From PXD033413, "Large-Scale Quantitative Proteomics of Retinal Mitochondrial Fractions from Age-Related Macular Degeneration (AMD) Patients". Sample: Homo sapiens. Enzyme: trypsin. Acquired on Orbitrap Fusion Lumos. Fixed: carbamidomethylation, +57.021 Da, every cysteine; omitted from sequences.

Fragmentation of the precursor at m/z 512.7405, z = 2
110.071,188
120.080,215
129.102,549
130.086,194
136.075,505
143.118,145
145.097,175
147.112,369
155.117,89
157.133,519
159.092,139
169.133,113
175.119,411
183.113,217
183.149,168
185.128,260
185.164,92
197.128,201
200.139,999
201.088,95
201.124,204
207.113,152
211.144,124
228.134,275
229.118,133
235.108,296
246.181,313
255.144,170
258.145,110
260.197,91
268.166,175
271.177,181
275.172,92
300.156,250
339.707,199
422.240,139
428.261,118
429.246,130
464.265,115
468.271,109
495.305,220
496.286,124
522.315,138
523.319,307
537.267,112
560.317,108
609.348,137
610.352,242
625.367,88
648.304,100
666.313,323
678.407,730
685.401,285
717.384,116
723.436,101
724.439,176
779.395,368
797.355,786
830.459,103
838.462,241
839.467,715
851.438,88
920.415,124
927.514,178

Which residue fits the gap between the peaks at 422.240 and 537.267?
Here the gap is 115.027, a match for aspartate (D) with its residue mass of 115.027.

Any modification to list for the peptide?
No, nothing to report.

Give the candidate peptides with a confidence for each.
NLMEDFQK
Est. probability: 99%

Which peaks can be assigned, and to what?
200.139 = a2, 797.355 = y6, 129.102 = y1-H2O, 147.112 = y1, 666.313 = y5, 228.134 = b2, 120.080 = imm. F, 130.086 = y1-NH3, 422.240 = y3, 537.267 = y4, 258.145 = y2-NH3, 648.304 = y5-H2O, 275.172 = y2

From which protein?
Vacuolar protein sorting-associated protein 45 (VPS45, Q9NRW7), residues 289 to 296.

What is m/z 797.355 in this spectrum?
Peak at m/z 797.355, assigned y6: the last 6 residues (MEDFQK), charge 1+.